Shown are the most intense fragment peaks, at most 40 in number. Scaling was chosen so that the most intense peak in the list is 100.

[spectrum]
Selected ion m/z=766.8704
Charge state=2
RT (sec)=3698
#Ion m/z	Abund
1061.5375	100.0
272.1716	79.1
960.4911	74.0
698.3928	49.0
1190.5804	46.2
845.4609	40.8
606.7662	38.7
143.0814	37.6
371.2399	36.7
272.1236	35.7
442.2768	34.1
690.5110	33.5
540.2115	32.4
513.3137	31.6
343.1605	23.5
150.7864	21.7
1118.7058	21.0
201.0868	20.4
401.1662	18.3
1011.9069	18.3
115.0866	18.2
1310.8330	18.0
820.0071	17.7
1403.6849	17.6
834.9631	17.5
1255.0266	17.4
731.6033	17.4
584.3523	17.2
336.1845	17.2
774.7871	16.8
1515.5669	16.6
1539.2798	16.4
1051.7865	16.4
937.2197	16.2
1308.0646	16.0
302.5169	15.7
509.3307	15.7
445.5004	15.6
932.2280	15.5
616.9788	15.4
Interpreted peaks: 272.1716 = y2 +PR, 371.2399 = y3 +V, 442.2768 = y4 +A, 513.3137 = y5 +A, 584.3523 = y6 +A, 698.3928 = y7 +N, 845.4609 = y8 +F, 960.4911 = y9 +D, 1061.5375 = y10 +T, 1190.5804 = y11 +E, 143.0814 = b2 +AA, 272.1236 = b3 +E, 343.1605 = b4 +A, 115.0866 = a2, 201.0868 = internal AE, 401.1662 = internal AEAE
First choice: AAEAETDFNAAAVPR (very high, 99%)
Mods: none | Share of listed intensity explained: 59% | Backbone bonds with an ion: 12 of 14 | Neutral mass: 1531.726 Da | Order not shown by the fragments: P14-R15

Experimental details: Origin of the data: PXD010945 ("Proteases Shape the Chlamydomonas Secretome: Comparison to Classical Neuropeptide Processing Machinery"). The analysed material came from Chlamydomonas reinhardtii. Conditions of this sample: material: soluble secretome of mating gametes; extract: SDS-PAGE gel slice, tryptic digest. Proteins were digested with trypsin. MS used: Orbitrap Fusion.